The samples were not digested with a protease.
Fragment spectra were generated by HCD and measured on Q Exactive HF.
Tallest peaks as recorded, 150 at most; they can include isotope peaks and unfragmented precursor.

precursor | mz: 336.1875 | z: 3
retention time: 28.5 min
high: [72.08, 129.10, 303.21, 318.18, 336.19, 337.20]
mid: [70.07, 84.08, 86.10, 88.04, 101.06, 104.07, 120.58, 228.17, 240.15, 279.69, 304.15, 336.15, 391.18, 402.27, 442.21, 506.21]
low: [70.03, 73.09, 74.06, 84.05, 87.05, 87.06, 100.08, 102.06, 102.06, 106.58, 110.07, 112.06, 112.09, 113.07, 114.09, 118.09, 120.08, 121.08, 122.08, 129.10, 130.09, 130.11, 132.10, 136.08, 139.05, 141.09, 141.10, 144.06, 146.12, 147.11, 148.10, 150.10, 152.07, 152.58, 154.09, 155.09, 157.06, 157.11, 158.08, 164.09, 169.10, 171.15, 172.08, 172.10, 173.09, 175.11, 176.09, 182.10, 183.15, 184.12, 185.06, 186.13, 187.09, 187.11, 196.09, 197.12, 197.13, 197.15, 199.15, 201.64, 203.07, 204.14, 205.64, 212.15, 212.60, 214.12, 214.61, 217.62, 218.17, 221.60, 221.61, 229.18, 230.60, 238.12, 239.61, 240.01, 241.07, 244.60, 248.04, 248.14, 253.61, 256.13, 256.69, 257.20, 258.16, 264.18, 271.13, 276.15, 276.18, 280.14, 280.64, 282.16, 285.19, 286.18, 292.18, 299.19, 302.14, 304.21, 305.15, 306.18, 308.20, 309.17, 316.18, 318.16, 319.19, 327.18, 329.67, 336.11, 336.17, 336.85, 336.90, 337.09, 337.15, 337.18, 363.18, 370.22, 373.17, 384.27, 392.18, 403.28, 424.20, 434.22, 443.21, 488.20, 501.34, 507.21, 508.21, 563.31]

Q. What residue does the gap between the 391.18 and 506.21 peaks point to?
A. With a residue mass of 115.03, aspartate (D) matches the gap of 115.03.

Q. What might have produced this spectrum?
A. RM[Oxidation]SDVVKGV (prob. 99%)

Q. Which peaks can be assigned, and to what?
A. {"72.08": "imm(V)", "73.09": "imm(V) isotope", "84.08": "imm(K-17)", "88.04": "imm(D)", "100.08": "y1-18", "112.09": "imm(R-17)", "118.09": "y1", "144.06": "b2-17^2+", "152.58": "b2^2+", "175.11": "y2", "187.09": "b3-18^2+", "196.09": "b3^2+", "201.64": "y4^2+", "240.15": "b2-64", "244.60": "b4-18^2+", "253.61": "b4^2+", "276.15": "a2", "285.19": "y3-18", "286.18": "y3-17", "302.14": "internal SDV", "303.21": "y3", "304.15": "b2", "304.21": "y3 isotope", "305.15": "b2 isotope", "327.18": "b3-64", "363.18": "a3", "373.17": "b3-18", "384.27": "y4-18", "391.18": "b3", "392.18": "b3 isotope", "402.27": "y4", "403.28": "y4 isotope", "442.21": "b4-64", "443.21": "b4-64 isotope", "488.20": "b4-18", "501.34": "y5", "506.21": "b4", "507.21": "b4 isotope", "508.21": "b4 2nd isotope"}

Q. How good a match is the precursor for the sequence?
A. Theoretical m/z 336.1832; mass error +12.8 ppm.